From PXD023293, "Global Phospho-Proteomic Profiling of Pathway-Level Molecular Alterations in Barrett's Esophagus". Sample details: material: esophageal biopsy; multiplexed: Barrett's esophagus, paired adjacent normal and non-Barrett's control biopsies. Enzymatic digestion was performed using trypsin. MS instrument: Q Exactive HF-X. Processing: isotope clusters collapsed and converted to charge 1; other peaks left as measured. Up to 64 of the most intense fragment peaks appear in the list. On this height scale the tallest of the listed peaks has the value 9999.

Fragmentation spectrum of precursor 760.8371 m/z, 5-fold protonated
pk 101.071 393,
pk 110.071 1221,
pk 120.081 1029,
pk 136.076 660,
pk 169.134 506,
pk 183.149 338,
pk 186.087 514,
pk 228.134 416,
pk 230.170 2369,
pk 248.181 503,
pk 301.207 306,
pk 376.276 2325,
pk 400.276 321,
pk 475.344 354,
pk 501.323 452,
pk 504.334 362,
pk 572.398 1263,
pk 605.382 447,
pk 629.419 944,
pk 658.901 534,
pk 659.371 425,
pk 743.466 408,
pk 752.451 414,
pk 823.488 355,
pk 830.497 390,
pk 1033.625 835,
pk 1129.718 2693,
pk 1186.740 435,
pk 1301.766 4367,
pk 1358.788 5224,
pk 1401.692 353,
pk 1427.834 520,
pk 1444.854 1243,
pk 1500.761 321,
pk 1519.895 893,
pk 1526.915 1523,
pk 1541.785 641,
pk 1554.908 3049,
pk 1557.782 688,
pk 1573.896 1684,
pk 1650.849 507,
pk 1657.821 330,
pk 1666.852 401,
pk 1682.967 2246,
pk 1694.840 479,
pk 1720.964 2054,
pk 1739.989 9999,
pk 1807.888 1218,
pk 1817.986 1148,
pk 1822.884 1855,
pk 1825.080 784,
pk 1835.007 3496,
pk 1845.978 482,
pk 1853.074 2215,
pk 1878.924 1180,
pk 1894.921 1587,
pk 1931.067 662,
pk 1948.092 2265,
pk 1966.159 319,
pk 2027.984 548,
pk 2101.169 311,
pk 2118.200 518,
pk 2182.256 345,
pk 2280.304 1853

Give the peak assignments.
imm. Q	101.071
imm. F	120.081
int QG	186.087
int VQ	228.134
tag ion	230.170
b1	301.207
y1	376.276
b2	400.276
y2	475.344
y3	572.398
y4	629.419
y8^2+	658.901
b4	659.371
y5	743.466
y6	830.497
b6	1129.718
b7	1186.740
b8	1301.766
b9	1358.788
y9-NH3	1427.834
y9	1444.854
a11	1526.915
b11	1554.908
y10	1573.896
b12	1682.967
y11	1720.964
b13	1739.989
y12-NH3	1817.986
a14	1825.080
y12	1835.007
b14	1853.074
y13-NH3	1931.067
y13	1948.092
b15	1966.159
y15-NH3	2101.169
y15	2118.200

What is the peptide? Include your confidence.
[+229.1629]-AVC[+57.0215]VLK[+229.1629]GDGPVQGIINFEQK[+229.1629]ESNGPVK[+229.1629]
Match probability: 99%